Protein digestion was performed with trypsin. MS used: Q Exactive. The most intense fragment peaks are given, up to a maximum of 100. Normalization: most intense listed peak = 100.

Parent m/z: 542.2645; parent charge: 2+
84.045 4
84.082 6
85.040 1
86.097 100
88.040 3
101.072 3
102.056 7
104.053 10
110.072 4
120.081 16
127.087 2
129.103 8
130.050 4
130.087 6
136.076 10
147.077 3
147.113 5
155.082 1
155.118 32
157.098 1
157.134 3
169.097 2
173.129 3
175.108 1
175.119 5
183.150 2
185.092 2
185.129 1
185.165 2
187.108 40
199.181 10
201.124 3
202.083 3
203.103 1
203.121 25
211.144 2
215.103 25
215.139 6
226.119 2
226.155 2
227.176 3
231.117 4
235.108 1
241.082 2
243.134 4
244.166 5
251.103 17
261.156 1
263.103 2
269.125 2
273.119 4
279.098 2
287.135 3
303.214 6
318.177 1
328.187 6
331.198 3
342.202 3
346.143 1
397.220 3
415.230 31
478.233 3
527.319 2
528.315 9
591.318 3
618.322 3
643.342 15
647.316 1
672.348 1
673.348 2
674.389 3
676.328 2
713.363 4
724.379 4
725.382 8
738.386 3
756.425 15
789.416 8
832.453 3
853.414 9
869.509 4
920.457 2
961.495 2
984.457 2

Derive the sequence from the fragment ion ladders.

Precursor m/z = 542.2645, charge = 2+, neutral mass = 1082.514 Da.

y series, read from the C-terminus, starting from water plus a proton (19.018):
y1 147.113: +128.095 = K
y2 244.166: +97.053 = P
y3 331.198: +87.032 = S
y4 478.233: +147.035 = M(+15.99)
y5 591.318: +113.085 = L/I
y6 738.386: +147.068 = F
y7 853.414: +115.028 = D
y8 984.457: +131.043 = M
End of the y ladder to MH+: 99.06 = V

The b series goes from the N-terminus, and its starting value is a proton (1.007):
b2 231.117: +230.110 = a mass that would fit E + T, or M + V
b3 346.143: +115.026 = D

Peptide matched to the spectrum: VMDFLM[+15.9949]SPK, computed mass 1082.514 Da. The mass differences alone cannot distinguish L from I.

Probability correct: 99%
Peak assignments: 86.10 Imm-L/I; 203.12 a2; 120.08 Imm-F; 104.05 Imm-M; 853.41 y7; 789.42 y7-CH4SO; 129.10 y1-H2O; 84.08 Imm-K-NH3; 130.09 y1-NH3; 244.17 y2; 147.11 y1; 231.12 b2; 478.23 y4; 331.20 y3; 88.04 Imm-D; 674.39 y6-CH4SO; 591.32 y5; 738.39 y6; 920.46 y8-CH4SO; 226.16 y2-H2O; 527.32 y5-CH4SO; 984.46 y8; 346.14 b3